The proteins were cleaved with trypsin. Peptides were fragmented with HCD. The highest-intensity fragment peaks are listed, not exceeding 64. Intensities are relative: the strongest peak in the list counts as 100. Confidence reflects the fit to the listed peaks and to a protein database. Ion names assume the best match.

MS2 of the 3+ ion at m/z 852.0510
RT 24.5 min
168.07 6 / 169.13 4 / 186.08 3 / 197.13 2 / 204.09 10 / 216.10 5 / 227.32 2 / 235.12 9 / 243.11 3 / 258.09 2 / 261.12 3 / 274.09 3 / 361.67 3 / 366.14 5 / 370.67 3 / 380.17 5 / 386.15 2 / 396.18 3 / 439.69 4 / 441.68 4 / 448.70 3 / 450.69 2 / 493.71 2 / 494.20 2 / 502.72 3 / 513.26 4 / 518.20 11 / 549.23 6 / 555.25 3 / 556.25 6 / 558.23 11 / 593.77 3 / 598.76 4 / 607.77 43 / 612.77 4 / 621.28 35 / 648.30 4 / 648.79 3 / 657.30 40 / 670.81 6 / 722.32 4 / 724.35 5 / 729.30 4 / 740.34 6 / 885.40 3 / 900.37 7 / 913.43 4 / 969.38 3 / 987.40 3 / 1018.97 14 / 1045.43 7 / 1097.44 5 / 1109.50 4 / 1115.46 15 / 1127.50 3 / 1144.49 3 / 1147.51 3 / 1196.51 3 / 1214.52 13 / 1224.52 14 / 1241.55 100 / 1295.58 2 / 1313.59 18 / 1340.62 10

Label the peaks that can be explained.
1241.55 is y10, 607.77 is b11^2, 657.30 is b12^2, 621.28 is y10^2, 1313.59 is b12, 1115.46 is b10, 1224.52 is y10-17, 1018.97 is b18^2, 1214.52 is b11, 558.23 is b10^2, 518.20 is y4, 1340.62 is y11, 235.12 is b2, 900.37 is b8, 1045.43 is y8, 556.25 is b5, 549.23 is b10-18^2, 670.81 is y11^2, 740.34 is b7, 724.35 is int(PVC(cam)RPN), 380.17 is b3-18, 1097.44 is b10-18, 216.10 is int(SQ), 598.76 is b11-18^2, 722.32 is b7-18, 648.30 is b12-18^2, 441.68 is b8-18^2, 729.30 is y6, 612.77 is y10-17^2, 169.13 is int(VP-28), 913.43 is b16^2, 513.26 is int(PVC(cam)R), 648.79 is b12-17^2, 885.40 is y7, 370.67 is b7^2, 987.40 is b9, 243.11 is y2-18, 261.12 is y2, 969.38 is b9-18, 1147.51 is b20^2, 1144.49 is y9, 1196.51 is b11-18, 361.67 is b7-18^2, 386.15 is int(PC(cam)Q), 197.13 is int(VP), 258.09 is int(PC(cam)), 494.20 is b9^2, 450.69 is b8^2, 1295.58 is b12-18

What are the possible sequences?
HPYTGPSC(cam)SQVVPVC(cam)RPNPC(cam)QN
Probability: 0.99
Other possibilities: none found

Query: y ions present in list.
y2, y4, y6, y7, y8, y9, y10 and y11.

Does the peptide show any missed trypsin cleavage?
No.

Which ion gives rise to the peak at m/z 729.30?
For m/z 729.30, the assignment is y6: the last 6 residues (PNPCQN), charge 1+.